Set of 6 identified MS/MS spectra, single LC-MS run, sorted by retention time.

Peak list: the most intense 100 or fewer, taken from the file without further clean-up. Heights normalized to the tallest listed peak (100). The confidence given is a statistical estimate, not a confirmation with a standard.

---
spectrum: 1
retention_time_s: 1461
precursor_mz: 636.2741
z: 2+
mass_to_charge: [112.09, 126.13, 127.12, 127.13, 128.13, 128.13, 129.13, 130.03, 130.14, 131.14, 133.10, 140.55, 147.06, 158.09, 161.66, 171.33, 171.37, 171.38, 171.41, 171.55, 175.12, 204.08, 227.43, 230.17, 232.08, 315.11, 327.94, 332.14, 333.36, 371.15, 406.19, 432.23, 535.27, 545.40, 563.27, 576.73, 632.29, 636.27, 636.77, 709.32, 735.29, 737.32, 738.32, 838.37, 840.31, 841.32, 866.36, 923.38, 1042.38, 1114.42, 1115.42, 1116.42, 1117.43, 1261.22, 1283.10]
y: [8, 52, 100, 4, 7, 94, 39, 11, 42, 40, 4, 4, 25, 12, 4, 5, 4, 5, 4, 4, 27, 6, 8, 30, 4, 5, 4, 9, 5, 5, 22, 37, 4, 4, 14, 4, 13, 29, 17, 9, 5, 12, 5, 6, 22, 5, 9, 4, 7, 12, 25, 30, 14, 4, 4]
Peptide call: [+229.1629]-SDMC[+71.0371]EGC[+71.0371]R (confidence 0.90)
Taxon: Homo sapiens
What each peak is:
127.12  tag reporter
128.13  tag reporter
126.13  tag reporter
130.14  tag reporter
131.14  tag reporter
129.13  tag reporter
432.23  b2
230.17  whole tag
636.27  prec^2
175.12  y1
840.31  y6
406.19  y3
636.77  prec^2 13C
563.27  b3
158.09  y1-NH3
737.32  b4
332.14  y2-NH3
866.36  b5
709.32  a4
112.09  imm R-NH3
128.13  tag reporter
838.37  a5
204.08  internal GC[+71.0371]-CO
841.32  y6 13C
738.32  b4 13C
535.27  a3
923.38  b6
232.08  internal GC[+71.0371]
127.13  tag reporter

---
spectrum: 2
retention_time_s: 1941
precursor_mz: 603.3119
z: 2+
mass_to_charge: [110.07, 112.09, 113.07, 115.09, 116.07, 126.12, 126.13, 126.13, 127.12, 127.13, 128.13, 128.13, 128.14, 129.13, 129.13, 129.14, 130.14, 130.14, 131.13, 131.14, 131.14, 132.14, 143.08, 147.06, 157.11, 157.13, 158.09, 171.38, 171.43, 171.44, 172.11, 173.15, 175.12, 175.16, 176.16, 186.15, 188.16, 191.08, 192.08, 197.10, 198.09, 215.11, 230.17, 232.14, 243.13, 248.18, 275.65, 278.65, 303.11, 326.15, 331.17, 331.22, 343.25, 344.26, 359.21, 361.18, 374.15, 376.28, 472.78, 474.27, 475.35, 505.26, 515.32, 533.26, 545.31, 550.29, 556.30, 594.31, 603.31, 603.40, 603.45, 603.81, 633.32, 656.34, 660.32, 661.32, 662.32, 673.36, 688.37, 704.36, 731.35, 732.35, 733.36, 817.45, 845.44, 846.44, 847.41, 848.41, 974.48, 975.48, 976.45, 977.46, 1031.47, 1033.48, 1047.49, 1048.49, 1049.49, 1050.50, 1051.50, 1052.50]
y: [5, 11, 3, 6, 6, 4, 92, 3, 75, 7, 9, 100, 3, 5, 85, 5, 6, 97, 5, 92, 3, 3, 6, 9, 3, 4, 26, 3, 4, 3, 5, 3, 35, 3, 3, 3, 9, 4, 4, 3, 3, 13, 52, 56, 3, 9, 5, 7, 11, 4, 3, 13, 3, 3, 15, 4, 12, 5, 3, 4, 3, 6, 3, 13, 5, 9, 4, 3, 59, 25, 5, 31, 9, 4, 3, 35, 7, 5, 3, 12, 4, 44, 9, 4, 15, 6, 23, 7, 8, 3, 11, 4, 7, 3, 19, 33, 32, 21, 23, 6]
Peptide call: [+229.1629]-EC[+71.0371]QALEGR (confidence 0.90)
Taxon: Homo sapiens
What each peak is:
128.13  tag reporter
130.14  tag reporter
131.14  tag reporter
126.13  tag reporter
129.13  tag reporter
127.12  tag reporter
603.31  prec^2
232.14  y2
230.17  whole tag
732.35  b4
175.12  y1
661.32  b3
603.81  prec^2 13C
158.09  y1-NH3
847.41  y7
845.44  b5
359.21  b1
331.22  a1
215.11  y2-NH3
533.26  b2
374.15  internal C[+71.0371]QA
704.36  a4
303.11  internal C[+71.0371]Q
112.09  imm R-NH3
733.36  b4 13C
633.32  a3
128.13  tag reporter
974.48  b6
662.32  b3 13C
848.41  y7 13C
127.13  tag reporter
505.26  a2
130.14  tag reporter
846.44  b5 13C
545.31  y5
129.14  tag reporter
131.13  tag reporter
129.13  tag reporter
673.36  y6
361.18  y3
656.34  y6-NH3
817.45  a5
474.27  y4
126.12  tag reporter
594.31  prec-H2O^2
975.48  b6 13C
128.14  tag reporter
243.13  internal LE
131.14  tag reporter
132.14  tag reporter 13C
126.13  tag reporter
157.11  y1-H2O

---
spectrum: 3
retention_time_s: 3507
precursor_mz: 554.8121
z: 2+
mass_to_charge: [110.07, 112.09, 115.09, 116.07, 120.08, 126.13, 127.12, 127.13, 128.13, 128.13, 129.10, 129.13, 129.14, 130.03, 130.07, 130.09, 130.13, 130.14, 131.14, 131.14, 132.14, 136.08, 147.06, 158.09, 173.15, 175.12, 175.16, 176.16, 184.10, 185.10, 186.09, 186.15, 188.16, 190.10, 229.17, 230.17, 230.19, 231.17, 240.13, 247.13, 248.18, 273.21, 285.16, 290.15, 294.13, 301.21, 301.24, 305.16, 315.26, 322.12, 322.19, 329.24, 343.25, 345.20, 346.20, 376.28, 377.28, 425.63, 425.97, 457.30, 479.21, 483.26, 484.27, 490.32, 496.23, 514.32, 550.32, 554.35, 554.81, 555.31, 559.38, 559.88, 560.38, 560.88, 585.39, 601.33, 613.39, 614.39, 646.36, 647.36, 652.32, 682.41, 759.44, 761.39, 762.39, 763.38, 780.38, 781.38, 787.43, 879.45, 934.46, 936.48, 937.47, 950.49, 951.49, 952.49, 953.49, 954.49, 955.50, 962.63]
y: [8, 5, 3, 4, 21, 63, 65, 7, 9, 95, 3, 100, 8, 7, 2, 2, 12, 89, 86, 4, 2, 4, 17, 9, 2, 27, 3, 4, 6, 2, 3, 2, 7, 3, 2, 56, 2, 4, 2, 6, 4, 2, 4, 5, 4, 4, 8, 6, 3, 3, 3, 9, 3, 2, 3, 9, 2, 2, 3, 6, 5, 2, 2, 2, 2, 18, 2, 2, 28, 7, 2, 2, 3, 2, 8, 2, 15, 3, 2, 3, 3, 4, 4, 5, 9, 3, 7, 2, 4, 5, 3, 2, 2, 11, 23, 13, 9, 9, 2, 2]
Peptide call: [+229.1629]-VQGVC[+71.0371]FR (confidence 0.90)
Taxon: Homo sapiens
What each peak is:
129.13  tag reporter
128.13  tag reporter
130.14  tag reporter
131.14  tag reporter
127.12  tag reporter
126.13  tag reporter
230.17  whole tag
554.81  prec^2
175.12  y1
120.08  imm F
514.32  b3
613.39  b4
130.13  tag reporter
128.13  tag reporter
329.24  b1
158.09  y1-NH3
585.39  a4
129.14  tag reporter
301.24  a1
780.38  y6
555.31  prec^2 13C
127.13  tag reporter
305.16  y2-NH3
457.30  b2
479.21  y3-NH3
112.09  imm R-NH3
231.17  whole tag 13C
787.43  b5
285.16  internal QGV
759.44  a5
131.14  tag reporter
652.32  y5
614.39  b4 13C
322.19  y2
132.14  tag reporter 13C
496.23  y3
781.38  y6 13C

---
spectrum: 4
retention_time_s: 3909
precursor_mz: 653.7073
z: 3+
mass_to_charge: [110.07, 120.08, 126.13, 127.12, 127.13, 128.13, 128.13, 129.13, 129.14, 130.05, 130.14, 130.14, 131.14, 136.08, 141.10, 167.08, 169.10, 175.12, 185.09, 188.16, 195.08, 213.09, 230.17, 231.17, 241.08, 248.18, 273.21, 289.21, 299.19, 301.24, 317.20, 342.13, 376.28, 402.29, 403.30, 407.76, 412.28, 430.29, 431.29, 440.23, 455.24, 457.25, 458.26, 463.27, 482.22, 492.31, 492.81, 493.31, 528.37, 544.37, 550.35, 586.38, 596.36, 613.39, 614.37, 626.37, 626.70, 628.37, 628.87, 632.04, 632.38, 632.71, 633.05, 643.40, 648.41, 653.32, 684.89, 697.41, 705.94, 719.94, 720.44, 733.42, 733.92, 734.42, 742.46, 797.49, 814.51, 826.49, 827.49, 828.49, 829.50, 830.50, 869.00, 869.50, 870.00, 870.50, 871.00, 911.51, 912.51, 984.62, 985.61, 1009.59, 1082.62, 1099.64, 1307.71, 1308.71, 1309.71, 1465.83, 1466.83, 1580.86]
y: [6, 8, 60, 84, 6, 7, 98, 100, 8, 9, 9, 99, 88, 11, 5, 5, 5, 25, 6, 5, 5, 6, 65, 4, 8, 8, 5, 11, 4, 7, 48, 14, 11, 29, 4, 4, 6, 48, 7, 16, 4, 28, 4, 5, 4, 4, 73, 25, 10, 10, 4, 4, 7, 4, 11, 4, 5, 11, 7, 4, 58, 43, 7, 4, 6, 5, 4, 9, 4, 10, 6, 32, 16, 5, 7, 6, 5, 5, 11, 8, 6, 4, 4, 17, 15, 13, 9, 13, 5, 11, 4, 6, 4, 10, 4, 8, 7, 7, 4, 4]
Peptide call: (tmt)-SIPSM(ox)VDGLK(tmt)PGQR (confidence 0.99)
Share of listed intensity explained: 74%
Taxon: Homo sapiens
What each peak is:
129.13  tag reporter
130.14  tag reporter
128.13  tag reporter
131.14  tag reporter
127.12  tag reporter
492.81  y7^2
230.17  whole tag
126.13  tag reporter
632.38  prec-CH4SO^3
317.20  b1
430.29  b2
632.71  prec-CH4SO^3 13C
402.29  a2
457.25  y4
493.31  y7^2 13C
175.12  y1
440.23  y4-NH3
911.51  b7-CH4SO
984.62  y7
289.21  a1
614.37  b4
528.37  internal GLK(tmt)
1099.64  y8
130.14  tag reporter
697.41  b5-CH4SO
129.14  tag reporter
128.13  tag reporter
596.36  b4-H2O
633.05  prec-CH4SO^3 13C2
431.29  b2 13C
1465.83  y12-CH4SO
127.13  tag reporter
412.28  b2-H2O
797.49  y5-NH3
912.51  b7-CH4SO 13C
814.51  y5
458.26  y4 13C
985.61  y7 13C
586.38  a4
1082.62  y8-NH3
643.40  internal DGLK(tmt)
407.76  y5^2
403.30  a2 13C
1466.83  y12-CH4SO 13C
231.17  whole tag 13C

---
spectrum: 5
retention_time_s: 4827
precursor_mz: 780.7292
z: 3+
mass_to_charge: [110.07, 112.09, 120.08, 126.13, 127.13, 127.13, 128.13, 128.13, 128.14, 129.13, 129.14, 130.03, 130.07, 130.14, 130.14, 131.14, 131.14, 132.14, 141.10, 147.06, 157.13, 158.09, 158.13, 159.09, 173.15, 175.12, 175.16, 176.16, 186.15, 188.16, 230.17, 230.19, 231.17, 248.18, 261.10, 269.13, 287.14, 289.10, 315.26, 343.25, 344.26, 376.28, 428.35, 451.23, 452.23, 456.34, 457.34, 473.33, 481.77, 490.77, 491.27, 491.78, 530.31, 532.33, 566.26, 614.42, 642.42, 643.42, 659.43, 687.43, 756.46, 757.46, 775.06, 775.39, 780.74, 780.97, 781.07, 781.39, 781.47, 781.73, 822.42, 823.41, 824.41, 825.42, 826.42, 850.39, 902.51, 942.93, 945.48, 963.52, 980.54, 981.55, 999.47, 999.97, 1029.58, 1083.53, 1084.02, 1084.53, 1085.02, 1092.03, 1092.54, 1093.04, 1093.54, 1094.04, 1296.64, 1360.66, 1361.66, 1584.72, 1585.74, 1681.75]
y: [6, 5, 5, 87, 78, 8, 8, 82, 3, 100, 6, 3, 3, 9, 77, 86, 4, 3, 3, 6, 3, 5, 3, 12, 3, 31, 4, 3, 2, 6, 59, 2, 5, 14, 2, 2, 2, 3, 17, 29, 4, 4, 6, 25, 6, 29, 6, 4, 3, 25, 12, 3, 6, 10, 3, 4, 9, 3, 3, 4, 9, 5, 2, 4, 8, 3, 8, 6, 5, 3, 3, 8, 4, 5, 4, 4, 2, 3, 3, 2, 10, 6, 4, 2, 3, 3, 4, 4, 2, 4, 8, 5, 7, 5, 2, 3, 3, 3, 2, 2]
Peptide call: [+229.1629]-LLWNC[+71.0371]NSNDGK[+229.1629]DFER (confidence 0.90)
Taxon: Homo sapiens
What each peak is:
129.13  tag reporter
126.13  tag reporter
131.14  tag reporter
128.13  tag reporter
127.13  tag reporter
130.14  tag reporter
230.17  whole tag
175.12  y1
456.34  b2
343.25  b1
490.77  y6^2
451.23  y3
315.26  a1
491.27  y6^2 13C
159.09  imm W
980.54  y6
642.42  b3
756.46  b4
130.14  tag reporter
127.13  tag reporter
780.74  prec^3
128.13  tag reporter
781.07  prec^3 13C
129.14  tag reporter
428.35  a2
530.31  internal DGK[+229.1629]
452.23  y3 13C
457.34  b2 13C
981.55  y6 13C
757.46  b4 13C
231.17  whole tag 13C
120.08  imm F
158.09  y1-NH3
112.09  imm R-NH3
131.14  tag reporter
775.39  prec-NH3^3 13C
999.47  y14^2
614.42  a3
344.26  b1 13C
1361.66  b9 13C
1360.66  b9
945.48  b12^2
942.93  y13^2
289.10  internal NC[+71.0371]
643.42  b3 13C
132.14  tag reporter 13C
566.26  y4
491.78  y6^2 13C2
128.14  tag reporter
1584.72  y11
999.97  y14^2 13C
1585.74  y11 13C
775.06  prec-NH3^3
963.52  y6-NH3
261.10  internal NC[+71.0371]-CO
1296.64  y9
1681.75  y12-NH3
287.14  y2-NH3

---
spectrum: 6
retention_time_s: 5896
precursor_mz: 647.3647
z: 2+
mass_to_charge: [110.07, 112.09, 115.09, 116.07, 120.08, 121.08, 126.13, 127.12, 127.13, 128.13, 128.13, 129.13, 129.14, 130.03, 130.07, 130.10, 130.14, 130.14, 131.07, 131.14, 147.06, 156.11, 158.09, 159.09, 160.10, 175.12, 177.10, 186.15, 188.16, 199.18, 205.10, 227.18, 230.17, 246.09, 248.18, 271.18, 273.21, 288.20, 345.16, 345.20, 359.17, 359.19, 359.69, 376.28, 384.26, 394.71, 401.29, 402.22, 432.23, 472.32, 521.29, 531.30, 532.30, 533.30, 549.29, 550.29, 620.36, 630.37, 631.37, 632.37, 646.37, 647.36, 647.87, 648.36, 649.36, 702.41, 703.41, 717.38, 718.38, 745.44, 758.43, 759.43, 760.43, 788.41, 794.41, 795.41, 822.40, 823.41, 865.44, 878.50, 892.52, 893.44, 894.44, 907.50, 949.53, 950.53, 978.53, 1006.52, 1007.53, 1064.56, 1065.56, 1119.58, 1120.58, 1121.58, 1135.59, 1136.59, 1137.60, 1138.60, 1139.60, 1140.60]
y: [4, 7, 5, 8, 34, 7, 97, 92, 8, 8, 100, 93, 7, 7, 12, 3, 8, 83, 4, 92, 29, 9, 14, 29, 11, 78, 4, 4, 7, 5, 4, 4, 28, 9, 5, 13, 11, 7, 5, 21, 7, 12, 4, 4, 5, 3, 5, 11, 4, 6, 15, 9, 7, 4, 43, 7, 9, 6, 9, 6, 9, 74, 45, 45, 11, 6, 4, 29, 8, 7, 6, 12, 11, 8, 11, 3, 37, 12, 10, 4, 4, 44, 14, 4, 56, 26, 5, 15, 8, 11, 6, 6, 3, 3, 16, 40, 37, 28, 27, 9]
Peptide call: [+229.1629]-DGFVC[+71.0371]ALLR (confidence 0.90)
Taxon: Homo sapiens
What each peak is:
128.13  tag reporter
126.13  tag reporter
129.13  tag reporter
131.14  tag reporter
127.12  tag reporter
130.14  tag reporter
175.12  y1
647.36  prec^2
949.53  y8
647.87  prec^2 13C
893.44  b6
549.29  b3
822.40  b5
120.08  imm F
230.17  whole tag
950.53  y8 13C
345.20  b1
1006.52  b7
521.29  a3
158.09  y1-NH3
894.44  b6 13C
271.18  y2-NH3
823.41  b5 13C
794.41  a5
402.22  b2
865.44  a6
246.09  internal C[+71.0371]A
130.14  tag reporter
1007.53  b7 13C
127.13  tag reporter
128.13  tag reporter
550.29  b3 13C
112.09  imm R-NH3
745.44  y6
121.08  imm F 13C
359.17  internal C[+71.0371]AL
129.14  tag reporter
288.20  y2
472.32  y4
199.18  internal LL-CO
978.53  a7
384.26  y3-NH3
345.16  internal VC[+71.0371]A
401.29  y3
177.10  internal GF-CO
227.18  internal LL
205.10  internal GF
795.41  a5 13C

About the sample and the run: The sample originates from Homo sapiens. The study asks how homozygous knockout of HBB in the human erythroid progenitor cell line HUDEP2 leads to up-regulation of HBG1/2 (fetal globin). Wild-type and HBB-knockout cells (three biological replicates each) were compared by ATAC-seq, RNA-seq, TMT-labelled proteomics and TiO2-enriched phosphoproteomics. Experimental condition: strain: HUDEP2; material: cells; mixed conditions: wild type and HBB knockout. Proteins were proteolysed with trypsin. Fragmentation was carried out by HCD, with LTQ Orbitrap as the instrument.